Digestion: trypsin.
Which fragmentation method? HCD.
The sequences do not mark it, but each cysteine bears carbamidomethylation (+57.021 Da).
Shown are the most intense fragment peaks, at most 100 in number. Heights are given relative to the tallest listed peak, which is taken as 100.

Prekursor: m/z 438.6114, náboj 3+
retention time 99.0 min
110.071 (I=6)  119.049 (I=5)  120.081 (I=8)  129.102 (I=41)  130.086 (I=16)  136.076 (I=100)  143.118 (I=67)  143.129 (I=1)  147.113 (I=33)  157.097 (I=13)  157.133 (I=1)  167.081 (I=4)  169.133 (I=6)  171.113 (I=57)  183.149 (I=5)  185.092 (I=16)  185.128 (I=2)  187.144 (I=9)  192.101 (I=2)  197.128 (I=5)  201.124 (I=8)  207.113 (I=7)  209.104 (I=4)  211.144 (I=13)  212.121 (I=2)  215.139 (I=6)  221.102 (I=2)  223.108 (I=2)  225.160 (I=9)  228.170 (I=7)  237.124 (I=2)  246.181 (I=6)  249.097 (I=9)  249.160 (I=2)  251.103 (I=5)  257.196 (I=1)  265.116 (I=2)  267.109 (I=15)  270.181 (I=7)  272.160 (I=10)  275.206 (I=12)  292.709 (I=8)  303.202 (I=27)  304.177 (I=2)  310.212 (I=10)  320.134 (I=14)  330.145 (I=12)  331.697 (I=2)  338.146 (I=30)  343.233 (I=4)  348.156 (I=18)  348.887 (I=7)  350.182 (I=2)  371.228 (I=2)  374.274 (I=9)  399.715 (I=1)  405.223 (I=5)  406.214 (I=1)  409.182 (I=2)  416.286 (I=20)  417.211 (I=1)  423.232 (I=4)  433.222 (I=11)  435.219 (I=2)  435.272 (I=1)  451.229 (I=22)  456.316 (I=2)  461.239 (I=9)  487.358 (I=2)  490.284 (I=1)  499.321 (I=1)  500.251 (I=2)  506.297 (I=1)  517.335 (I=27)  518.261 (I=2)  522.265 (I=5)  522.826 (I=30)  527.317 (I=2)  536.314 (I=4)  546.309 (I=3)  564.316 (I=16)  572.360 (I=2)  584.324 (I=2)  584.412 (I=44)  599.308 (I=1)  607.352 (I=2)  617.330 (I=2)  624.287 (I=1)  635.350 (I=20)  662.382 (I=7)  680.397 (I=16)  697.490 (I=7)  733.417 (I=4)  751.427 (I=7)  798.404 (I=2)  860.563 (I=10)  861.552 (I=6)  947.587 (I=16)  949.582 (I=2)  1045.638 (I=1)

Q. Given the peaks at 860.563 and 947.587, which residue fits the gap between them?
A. The difference is 87.024, which corresponds to serine (S), residue mass 87.032.

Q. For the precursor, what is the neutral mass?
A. 1312.812 Da, found by subtracting 1.00728 from the m/z and multiplying the difference by 3.

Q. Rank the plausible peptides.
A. AVVPSYIPLVKK
Reliability: confident, 99%

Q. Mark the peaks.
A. 129.102 y1-18, 130.086 y1-17, 136.076 imm(Y), 143.118 a2, 147.113 y1, 157.097 int(PS-28), 167.081 int(PS-18), 169.133 int(VP-28), 171.113 b2, 183.149 int(IP-28), 185.092 int(PS), 197.128 int(VP), 211.144 int(IP), 223.108 int(SY-28), 228.170 int(VK), 251.103 int(SY), 257.196 y2-18, 270.181 b3, 275.206 y2, 292.709 y5^2+, 310.212 int(PLV), 330.145 int(PSY-18), 348.156 int(PSY), 348.887 y9^3+, 374.274 y3, 461.239 int(PSYI), 487.358 y4, 522.826 y9^2+, 572.360 y10^2+, 584.412 y5, 617.330 b6, 697.490 y6, 860.563 y7, 947.587 y8